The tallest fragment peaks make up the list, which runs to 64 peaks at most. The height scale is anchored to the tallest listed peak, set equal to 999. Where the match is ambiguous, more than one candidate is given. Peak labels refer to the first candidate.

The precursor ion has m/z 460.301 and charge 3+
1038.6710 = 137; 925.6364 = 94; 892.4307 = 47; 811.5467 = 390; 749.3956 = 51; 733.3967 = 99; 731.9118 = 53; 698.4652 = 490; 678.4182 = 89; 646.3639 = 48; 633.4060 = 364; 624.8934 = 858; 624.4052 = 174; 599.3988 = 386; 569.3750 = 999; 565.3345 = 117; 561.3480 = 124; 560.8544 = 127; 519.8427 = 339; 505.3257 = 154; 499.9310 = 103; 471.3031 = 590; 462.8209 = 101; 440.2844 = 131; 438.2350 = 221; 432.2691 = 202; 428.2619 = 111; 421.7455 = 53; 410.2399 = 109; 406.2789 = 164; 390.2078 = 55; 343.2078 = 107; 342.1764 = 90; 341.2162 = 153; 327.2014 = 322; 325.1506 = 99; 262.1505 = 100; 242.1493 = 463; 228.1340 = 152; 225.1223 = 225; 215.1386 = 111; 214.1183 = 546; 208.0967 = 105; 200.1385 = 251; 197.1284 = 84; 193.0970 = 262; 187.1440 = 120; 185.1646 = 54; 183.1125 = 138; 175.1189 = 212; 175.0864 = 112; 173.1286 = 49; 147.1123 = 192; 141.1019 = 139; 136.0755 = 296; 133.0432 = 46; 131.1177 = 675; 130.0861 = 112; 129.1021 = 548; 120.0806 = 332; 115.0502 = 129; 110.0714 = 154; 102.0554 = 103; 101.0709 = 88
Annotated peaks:
101.0709 immonium Q
129.1021 y1-H2O
130.0861 y1-NH3
147.1123 y1
200.1385 internal QV-CO
214.1183 internal VN
225.1223 b2-NH3
228.1340 internal QV
242.1493 b2
327.2014 internal VNI
341.2162 b3
342.1764 internal QVN
406.2789 y7++
438.2350 b4-NH3
440.2844 internal VNIL
462.8209 y8++
471.3031 y4
519.8427 y9++
569.3750 y10++
599.3988 y5
624.8934 y11-NH3++
633.4060 y11++
698.4652 y6
811.5467 y7
1038.6710 y9
Sequence: LQVNILVKPARK (99%)
Modified residues: none | Intensity explained: 61% | Bonds covered: 9 of 11 | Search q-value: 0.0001 | Source protein: Platelet glycoprotein 4 (Cd36, Q08857) | Taxon: Mus musculus

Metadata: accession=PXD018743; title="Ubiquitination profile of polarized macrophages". The origin of the sample is Mus musculus. Sample details: material: macrophages; treatment: vehicle (PBS); extract: K-ε-GG ubiquitin remnant peptide enrichment. Proteolysis was carried out with trypsin. Mass spectrometer: Q Exactive. Fragmentation method: HCD.